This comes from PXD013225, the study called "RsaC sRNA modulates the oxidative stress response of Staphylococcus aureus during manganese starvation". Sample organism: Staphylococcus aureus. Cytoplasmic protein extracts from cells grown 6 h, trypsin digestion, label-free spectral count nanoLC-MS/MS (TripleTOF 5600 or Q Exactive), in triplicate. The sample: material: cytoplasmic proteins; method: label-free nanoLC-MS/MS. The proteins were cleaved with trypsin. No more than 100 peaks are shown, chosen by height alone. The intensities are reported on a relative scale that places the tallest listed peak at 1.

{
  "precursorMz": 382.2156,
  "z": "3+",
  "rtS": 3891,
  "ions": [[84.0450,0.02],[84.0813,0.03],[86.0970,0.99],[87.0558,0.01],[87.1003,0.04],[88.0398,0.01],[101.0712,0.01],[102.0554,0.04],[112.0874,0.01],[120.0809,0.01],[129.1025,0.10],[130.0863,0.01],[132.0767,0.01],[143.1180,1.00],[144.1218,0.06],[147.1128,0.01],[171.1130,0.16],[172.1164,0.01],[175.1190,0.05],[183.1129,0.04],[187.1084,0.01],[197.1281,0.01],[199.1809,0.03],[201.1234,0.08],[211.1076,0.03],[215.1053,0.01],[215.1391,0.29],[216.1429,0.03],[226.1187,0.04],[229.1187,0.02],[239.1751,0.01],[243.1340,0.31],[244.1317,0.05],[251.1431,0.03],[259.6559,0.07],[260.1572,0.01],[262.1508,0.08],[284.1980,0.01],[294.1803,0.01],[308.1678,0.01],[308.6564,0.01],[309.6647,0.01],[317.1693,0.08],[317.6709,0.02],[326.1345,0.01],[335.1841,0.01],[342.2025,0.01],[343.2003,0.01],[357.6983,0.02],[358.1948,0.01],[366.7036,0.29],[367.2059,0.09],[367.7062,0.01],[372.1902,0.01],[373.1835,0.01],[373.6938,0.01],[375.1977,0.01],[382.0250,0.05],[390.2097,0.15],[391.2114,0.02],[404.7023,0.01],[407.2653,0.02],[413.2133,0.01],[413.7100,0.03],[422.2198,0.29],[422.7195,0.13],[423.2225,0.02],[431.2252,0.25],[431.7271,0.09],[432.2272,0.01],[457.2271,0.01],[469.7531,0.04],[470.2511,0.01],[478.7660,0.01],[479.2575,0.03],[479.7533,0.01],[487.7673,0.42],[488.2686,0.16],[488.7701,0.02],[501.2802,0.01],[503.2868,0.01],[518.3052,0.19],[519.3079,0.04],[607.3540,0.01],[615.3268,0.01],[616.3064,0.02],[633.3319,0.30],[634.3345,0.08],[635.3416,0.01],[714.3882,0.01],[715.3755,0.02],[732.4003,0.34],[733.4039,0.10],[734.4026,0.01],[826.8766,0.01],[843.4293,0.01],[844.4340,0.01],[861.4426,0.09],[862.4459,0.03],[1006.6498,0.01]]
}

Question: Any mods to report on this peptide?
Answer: No.

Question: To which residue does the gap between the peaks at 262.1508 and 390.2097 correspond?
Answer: The gap comes to 128.0589. The residue that fits is glutamine (Q), residue mass 128.0586.

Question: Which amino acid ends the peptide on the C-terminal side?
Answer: R, arginine.

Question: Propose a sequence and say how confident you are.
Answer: GLLEVDKQSR
ID confidence: secure

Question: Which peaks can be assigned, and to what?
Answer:
* 143.12 = a2+
* 86.10 = imm L/I
* 487.77 = y8++
* 732.40 = y6+
* 243.13 = int LE
* 633.33 = y5+
* 422.22 = y7-H2O++
* 215.14 = int LE-CO
* 366.70 = y6++
* 431.23 = y7++
* 518.31 = y4+
* 488.27 = y8++ isotope
* 171.11 = b2+
* 390.21 = y3+
* 422.72 = y7-H2O++ isotope
* 733.40 = y6+ isotope
* 431.73 = y7++ isotope
* 861.44 = y7+
* 367.21 = y6++ isotope
* 317.17 = y5++
* 634.33 = y5+ isotope
* 201.12 = int EV-CO
* 262.15 = y2+
* 259.66 = y4++
* 144.12 = a2+ isotope
* 175.12 = y1+
* 244.13 = int DK
* 519.31 = y4+ isotope
* 102.06 = imm E
* 87.10 = imm L/I isotope
* 84.08 = imm K-NH3
* 479.26 = y8-NH3++
* 251.14 = y4-NH3++
* 216.14 = int LE-CO isotope
* 862.45 = y7+ isotope
* 211.11 = int EV-H2O
* 391.21 = y3+ isotope
* 488.77 = y8++ 2nd isotope
* 84.05 = imm E-H2O
* 616.31 = y5-NH3+
* 357.70 = y6-H2O++
* 317.67 = y5++ isotope
* 715.38 = y6-NH3+
* 423.22 = y7-H2O++ 2nd isotope
* 229.12 = int EV
* 308.17 = y5-H2O++
* 843.43 = y7-H2O+
* 112.09 = imm R-NH3
* 373.18 = y3-NH3+
* 358.19 = y6-NH3++
* 734.40 = y6+ 2nd isotope
* 457.23 = int LEVD
* 615.33 = y5-H2O+
* 172.12 = b2+ isotope
* 342.20 = int LEV
* 260.16 = y4++ isotope
* 478.77 = y8-H2O++
* 308.66 = y5-NH3++
* 101.07 = imm Q
* 501.28 = y4-NH3+
* 432.23 = y7++ 2nd isotope
* 88.04 = imm D
* 372.19 = int DKQ
* 343.20 = int VDK
* 635.34 = y5+ 2nd isotope
* 284.20 = b3+
* 844.43 = y7-H2O+ isotope
* 367.71 = y6++ 2nd isotope
* 714.39 = y6-H2O+

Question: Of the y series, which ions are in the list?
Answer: y1, y2, y3, y4, y5, y6, y7 and y8.